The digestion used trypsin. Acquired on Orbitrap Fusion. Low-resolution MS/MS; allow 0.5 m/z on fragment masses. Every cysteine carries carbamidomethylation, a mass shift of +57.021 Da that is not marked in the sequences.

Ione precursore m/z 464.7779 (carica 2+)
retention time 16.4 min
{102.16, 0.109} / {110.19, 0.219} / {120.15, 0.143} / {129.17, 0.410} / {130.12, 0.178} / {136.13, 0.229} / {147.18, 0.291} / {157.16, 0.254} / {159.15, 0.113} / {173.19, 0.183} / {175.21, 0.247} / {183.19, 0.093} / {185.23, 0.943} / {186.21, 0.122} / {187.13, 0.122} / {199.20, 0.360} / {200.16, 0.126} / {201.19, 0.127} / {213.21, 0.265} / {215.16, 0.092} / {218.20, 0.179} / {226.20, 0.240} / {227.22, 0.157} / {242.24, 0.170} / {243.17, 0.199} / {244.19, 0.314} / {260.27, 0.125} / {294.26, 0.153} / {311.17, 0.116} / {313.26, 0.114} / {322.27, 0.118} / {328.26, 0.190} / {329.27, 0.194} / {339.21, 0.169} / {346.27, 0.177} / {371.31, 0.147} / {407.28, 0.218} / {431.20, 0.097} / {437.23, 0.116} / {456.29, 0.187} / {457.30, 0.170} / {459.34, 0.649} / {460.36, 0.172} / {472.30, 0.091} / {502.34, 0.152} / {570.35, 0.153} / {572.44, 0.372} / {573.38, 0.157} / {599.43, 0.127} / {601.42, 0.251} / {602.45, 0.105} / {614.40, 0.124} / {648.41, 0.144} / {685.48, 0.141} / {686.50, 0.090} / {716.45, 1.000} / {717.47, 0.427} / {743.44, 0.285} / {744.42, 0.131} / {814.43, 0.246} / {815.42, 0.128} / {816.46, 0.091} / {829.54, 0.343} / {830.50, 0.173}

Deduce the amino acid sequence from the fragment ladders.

Precursor neutral mass is 927.541 Da (m/z 464.7779, charge state 2+).

Series: y; read from: C-terminus; start: water plus a proton (19.018):
y1 147.18: +128.16 = K/Q
y2 218.20: +71.02 = A
y3 346.27: +128.07 = K/Q
y4 459.34: +113.07 = L/I
y5 572.44: +113.10 = L/I
y6 685.48: +113.04 = L/I
Subtract the last y ion from the whole peptide (MH+): 243.07 = tentatively D + K/Q, or E + N, or G + W, or R + S, order unknown

What the steps support is [243.07 Da]LLL(K/Q)A(K/Q); they leave the rest open. Mass does not tell L from I, so L stands for either.

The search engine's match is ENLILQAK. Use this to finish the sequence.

- EN: calculated 243.086, observed 243.07
Calculated mass 927.539 Da; observed 927.541 Da.

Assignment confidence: 99%
Annotated peaks: 102.16 a1, 129.17 y1-H2O, 147.18 y1, 201.19 y2-NH3, 218.20 y2, 226.20 b2-H2O, 244.19 b2, 328.26 y3-H2O, 329.27 a3 or y3-NH3, 339.21 b3-H2O, 346.27 y3, 459.34 y4, 460.36 y4 isotope, 572.44 y5, 573.38 y5 isotope, 685.48 y6